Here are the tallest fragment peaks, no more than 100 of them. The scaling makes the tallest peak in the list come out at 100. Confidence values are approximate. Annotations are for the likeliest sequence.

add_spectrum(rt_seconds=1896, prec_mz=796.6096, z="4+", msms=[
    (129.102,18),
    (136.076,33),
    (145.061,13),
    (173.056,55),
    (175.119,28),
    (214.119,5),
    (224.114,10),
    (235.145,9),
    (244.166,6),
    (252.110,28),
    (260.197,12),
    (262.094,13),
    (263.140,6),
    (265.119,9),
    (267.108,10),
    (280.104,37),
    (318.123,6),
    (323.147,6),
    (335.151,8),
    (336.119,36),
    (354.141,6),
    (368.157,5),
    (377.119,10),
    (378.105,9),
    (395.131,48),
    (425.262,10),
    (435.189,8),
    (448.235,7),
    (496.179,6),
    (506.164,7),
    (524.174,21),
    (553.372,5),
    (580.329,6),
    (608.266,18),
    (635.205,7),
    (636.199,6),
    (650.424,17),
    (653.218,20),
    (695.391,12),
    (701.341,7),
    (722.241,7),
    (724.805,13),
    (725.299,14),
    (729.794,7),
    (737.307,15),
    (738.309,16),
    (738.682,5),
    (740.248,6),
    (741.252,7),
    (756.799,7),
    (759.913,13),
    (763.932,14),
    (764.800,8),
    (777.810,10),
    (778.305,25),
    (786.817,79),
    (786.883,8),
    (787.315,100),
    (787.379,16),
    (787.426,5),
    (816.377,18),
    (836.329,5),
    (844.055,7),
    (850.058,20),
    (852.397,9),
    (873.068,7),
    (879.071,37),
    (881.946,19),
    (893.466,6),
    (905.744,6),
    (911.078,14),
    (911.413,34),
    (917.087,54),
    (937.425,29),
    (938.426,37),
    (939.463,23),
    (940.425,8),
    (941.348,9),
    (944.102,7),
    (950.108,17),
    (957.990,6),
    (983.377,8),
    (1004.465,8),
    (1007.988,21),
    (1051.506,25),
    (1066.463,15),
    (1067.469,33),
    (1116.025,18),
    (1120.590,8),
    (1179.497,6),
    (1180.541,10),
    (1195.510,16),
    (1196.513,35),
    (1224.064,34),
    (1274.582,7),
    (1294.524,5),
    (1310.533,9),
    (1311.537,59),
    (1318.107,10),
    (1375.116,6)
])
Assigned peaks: 175.119 (y1); 425.262 (y3); 1120.590 (y9); 695.391 (y11^2); 759.913 (y12^2); 881.946 (y14^2); 939.463 (y15^2); 1007.988 (y16^2); 1051.506 (y17^2); 701.341 (y17^3); 1116.025 (y18^2); 1180.541 (y19^2); 1224.064 (y20^2); 816.377 (y20^3); 1274.582 (y21^2); 850.058 (y21^3); 1318.107 (y22^2); 879.071 (y22^3); 1375.116 (y23^2); 917.087 (y23^3); 950.108 (y24^3); 1004.465 (y25^3); 173.056 (b1); 336.119 (b2); 435.189 (b3); 737.307 (b6); 145.061 (a1); 354.141 (int ESH); 136.076 (Y immonium)
Candidate: [Carbamyl]-EYVNSTSEESHDEDEIRPVQQQDLHR
Certainty: near certain, 99%
Not ruled out: none
Modified residues: carbamylation on the N-terminus
Elemental formula: C130H199N41O53
Calculated mass: 3182.4137 Da
From protein: Outer mitochondrial transmembrane helix translocase (ATAD1, Q8NBU5)

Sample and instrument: Species: Homo sapiens. Conditions of this sample: clinical group: histologically normal; time: adult; material: natural killer cells; extract: basic reversed-phase peptide fractionation; method: basic reversed-phase fractionation, LTQ Orbitrap Elite; fraction: 02. Protease for the digest: trypsin. Fragmentation was done with HCD.